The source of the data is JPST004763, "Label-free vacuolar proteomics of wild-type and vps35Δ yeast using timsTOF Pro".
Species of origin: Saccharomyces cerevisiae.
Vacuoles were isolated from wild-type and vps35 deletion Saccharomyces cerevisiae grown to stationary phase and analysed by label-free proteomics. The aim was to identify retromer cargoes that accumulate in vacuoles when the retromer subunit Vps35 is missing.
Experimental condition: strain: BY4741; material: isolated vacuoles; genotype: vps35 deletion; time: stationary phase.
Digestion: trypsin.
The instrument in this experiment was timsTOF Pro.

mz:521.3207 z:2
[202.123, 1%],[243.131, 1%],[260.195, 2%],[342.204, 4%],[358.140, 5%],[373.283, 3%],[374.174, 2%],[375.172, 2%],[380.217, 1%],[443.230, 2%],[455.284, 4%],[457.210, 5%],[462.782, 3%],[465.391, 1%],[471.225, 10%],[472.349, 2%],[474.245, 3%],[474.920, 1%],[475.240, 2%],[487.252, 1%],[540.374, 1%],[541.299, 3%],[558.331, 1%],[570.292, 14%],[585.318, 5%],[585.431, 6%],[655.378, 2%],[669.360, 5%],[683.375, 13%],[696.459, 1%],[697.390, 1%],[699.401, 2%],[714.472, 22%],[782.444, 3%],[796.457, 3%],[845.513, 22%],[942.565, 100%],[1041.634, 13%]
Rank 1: VPMELVIIK
Match confidence: secure, 99%
Mods: none | Molecular formula: C49H88N10O12S | Explained intensity: 86% | Measured neutral mass: 1040.627 Da | Order taken from the database: I8-K9
Interpreted peaks:
[202.123, 1%] [?],[243.131, 1%] [internal EL],[260.195, 2%] [y2],[342.204, 4%] [?],[358.140, 5%] [internal PME],[373.283, 3%] [y3],[374.174, 2%] [internal MEL],[375.172, 2%] [?],[380.217, 1%] [?],[443.230, 2%] [?],[455.284, 4%] [internal ELVI],[457.210, 5%] [b4],[462.782, 3%] [y8-H2O++],[465.391, 1%] [?],[471.225, 10%] [internal PMEL],[472.349, 2%] [y4],[474.245, 3%] [?],[474.920, 1%] [?],[475.240, 2%] [?],[487.252, 1%] [?],[540.374, 1%] [?],[541.299, 3%] [?],[558.331, 1%] [?],[570.292, 14%] [b5],[585.318, 5%] [?],[585.431, 6%] [y5],[655.378, 2%] [?],[669.360, 5%] [b6],[683.375, 13%] [internal PMELVI],[696.459, 1%] [y6-H2O],[697.390, 1%] [?],[699.401, 2%] [?],[714.472, 22%] [y6],[782.444, 3%] [b7],[796.457, 3%] [?],[845.513, 22%] [y7],[942.565, 100%] [y8],[1041.634, 13%] [p]